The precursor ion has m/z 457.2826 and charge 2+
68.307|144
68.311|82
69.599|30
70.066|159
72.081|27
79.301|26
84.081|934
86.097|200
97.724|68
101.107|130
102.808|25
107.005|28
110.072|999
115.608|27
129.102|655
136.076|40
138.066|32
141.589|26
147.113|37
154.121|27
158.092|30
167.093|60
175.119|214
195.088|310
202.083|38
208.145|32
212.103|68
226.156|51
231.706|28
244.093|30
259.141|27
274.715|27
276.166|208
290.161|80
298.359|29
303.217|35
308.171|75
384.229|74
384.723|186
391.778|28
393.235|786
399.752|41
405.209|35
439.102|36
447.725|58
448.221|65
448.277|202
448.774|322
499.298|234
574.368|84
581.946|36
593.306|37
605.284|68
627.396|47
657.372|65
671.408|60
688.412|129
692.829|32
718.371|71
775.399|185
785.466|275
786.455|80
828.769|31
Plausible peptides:
1. KPNSALRK, probability 99%
PTMs: none
Formula: C39H72N14O11
Mass error: +0.2 ppm
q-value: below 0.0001
Taxon: Staphylococcus aureus
Peak identities: 147.113: y1, 303.217: y2, 574.368: y5, 688.412: y6, 785.466: y7, 393.235: y7 2+, 226.156: b2, 384.229: b7 2+, 129.102: y1-H2O, 384.723: y7-NH3 2+, 208.145: b2-H2O, 101.107: a1, 448.277: p-H2O 2+, 448.774: p-NH3 2+, 70.066: imm. P, 84.081: imm. K-NH3, 86.097: imm. L/I
Further peaks fit a co-eluting peptide: HGLAEETR (2+, m/z 456.73): 175.119: y1, 195.088: b2, 276.166: y2, 308.171: b3, 405.209: y3, 718.371: y6, 775.399: y7

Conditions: The specimen is from Staphylococcus aureus. Experimental condition: material: cytoplasmic proteins; method: label-free nanoLC-MS/MS. enzyme=trypsin.